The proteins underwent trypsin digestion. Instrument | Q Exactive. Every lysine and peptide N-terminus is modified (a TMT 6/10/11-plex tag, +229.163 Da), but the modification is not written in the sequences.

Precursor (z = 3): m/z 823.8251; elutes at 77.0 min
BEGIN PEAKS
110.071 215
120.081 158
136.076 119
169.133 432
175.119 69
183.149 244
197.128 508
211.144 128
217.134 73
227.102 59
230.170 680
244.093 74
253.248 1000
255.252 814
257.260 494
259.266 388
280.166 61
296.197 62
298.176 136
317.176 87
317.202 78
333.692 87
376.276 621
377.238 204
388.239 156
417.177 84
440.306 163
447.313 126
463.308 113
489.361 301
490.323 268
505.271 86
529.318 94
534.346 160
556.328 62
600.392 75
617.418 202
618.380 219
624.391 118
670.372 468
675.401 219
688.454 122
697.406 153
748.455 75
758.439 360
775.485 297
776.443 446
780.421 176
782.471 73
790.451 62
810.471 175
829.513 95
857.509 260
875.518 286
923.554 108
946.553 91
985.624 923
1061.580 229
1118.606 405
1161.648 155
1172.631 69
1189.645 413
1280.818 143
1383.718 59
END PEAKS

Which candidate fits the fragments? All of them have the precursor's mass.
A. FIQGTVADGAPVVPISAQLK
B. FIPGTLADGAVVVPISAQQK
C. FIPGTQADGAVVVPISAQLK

Option A. Compare the matched b and y ions: 17 for A, 5 for B and 8 for C.

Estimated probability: 0.99
Marked peaks: 376.276: y1, 489.361: y2, 617.418: y3, 688.454: y4, 775.485: y5, 985.624: y7, 1280.818: y10, 377.238: b1, 490.323: b2, 618.380: b3, 675.401: b4, 776.443: b5, 875.518: b6, 946.553: b7, 1061.580: b8, 1118.606: b9, 1189.645: b10, 600.392: y3-17, 758.439: b5-18, 857.509: b6-18, 748.455: a5, 1161.648: a10, 169.133: PV-28 internal, 183.149: PI-28 internal, 197.128: PV internal, 211.144: PI internal, 244.093: ADG internal, 280.166: PIS-18 internal, 296.197: PVV internal, 298.176: PIS internal, 120.081: F immonium, 230.170: cleaved tag